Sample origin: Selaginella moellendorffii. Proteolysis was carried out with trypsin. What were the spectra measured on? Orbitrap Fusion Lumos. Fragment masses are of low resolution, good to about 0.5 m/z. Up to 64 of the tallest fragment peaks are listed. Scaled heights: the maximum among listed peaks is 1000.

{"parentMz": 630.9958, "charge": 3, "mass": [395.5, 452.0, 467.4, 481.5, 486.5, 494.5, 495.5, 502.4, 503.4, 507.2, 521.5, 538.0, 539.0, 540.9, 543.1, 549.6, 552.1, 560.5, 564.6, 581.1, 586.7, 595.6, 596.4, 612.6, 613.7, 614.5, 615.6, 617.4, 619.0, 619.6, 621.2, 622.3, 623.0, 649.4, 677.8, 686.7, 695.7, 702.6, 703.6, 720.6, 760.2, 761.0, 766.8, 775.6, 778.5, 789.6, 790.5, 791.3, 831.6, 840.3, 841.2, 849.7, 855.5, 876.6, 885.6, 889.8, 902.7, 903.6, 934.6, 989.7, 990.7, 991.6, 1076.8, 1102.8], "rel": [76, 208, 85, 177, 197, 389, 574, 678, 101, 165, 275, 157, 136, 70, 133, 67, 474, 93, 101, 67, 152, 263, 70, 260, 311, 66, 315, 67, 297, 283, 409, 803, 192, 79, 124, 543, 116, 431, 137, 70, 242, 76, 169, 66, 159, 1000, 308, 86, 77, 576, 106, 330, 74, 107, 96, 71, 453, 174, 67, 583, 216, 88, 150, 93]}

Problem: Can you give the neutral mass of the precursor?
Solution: Multiplying (m/z − 1.00728) by 3 gives a neutral mass of 1889.966 Da.

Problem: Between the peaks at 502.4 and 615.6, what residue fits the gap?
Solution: Delta = 113.2; match: leucine or isoleucine (L/I) (residue mass 113.1).

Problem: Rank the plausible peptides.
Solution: IVM[Oxidation]DGKDTIISSIPEEK - 0.99

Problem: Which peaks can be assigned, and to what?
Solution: 502.4: y4, 615.6: y5, 702.6: y6, 789.6: y7, 395.5: y7++, 902.7: y8, 452.0: y8++, 766.8: y14++, 840.3: y15++, 889.8: y16++, 775.6: b7, 876.6: b8, 989.7: b9, 495.5: b9++, 1102.8: b10, 552.1: b10++, 595.6: b11++, 695.7: b13++, 885.6: y8-NH3, 486.5: b9-H2O++, 543.1: b10-H2O++, 686.7: b13-H2O++, 503.4: y4 isotope, 703.6: y6 isotope, 790.5: y7 isotope, 903.6: y8 isotope, 990.7: b9 isotope

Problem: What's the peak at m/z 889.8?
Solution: m/z 889.8 is y16++: the last 16 residues (VMDGKDTIISSIPEEK), charge 2+.